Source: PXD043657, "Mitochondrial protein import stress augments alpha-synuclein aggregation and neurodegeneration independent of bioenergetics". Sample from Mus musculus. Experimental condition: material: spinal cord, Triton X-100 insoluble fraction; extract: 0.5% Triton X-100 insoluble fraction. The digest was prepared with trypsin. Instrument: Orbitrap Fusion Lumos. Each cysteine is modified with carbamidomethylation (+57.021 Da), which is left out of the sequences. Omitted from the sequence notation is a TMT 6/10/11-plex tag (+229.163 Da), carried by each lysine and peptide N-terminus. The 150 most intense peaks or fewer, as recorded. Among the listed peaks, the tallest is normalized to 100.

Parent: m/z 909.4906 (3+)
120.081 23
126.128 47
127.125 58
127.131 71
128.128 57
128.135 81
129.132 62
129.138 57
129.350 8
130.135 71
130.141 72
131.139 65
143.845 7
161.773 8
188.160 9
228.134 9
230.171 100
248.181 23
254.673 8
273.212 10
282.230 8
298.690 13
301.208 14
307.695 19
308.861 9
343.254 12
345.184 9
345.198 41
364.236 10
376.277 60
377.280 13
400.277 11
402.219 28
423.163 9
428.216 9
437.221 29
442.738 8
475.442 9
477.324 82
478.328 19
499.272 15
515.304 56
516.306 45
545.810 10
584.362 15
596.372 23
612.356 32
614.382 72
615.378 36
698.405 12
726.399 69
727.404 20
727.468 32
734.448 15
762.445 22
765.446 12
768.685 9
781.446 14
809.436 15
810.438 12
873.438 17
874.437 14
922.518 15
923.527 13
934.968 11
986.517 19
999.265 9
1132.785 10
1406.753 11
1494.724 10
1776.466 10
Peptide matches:
1. DGPLNM(+15.99)ILDDGGDLTNLIHTK (confidence 99%)
Modifications: oxidation on M6
Error: +5.0 ppm
Backbone bonds with an ion: 11 of 20
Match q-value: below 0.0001
Precursor neutral mass: 2725.450 Da
Peak labels:
126.128,reporter
127.125,reporter
127.131,reporter
128.128,reporter
128.135,reporter
129.132,reporter
129.138,reporter
130.135,reporter
130.141,reporter
131.139,reporter
228.134,internal LN
230.171,whole tag
298.690,y3-H2O++
307.695,y3++
345.198,b1
364.236,y4++
376.277,y1
377.280,y1 M+1
402.219,b2
477.324,y2
478.328,y2 M+1
499.272,b3
584.362,a4
596.372,y3-H2O
612.356,b4
614.382,y3
698.405,a5
726.399,b5
727.404,b5 M+1
727.468,y4
809.436,b6-CH4SO
810.438,b6-CH4SO M+1
873.438,b6
874.437,b6 M+1
922.518,b7-CH4SO
923.527,b7-CH4SO M+1
986.517,b7
1494.724,b13-CH4SO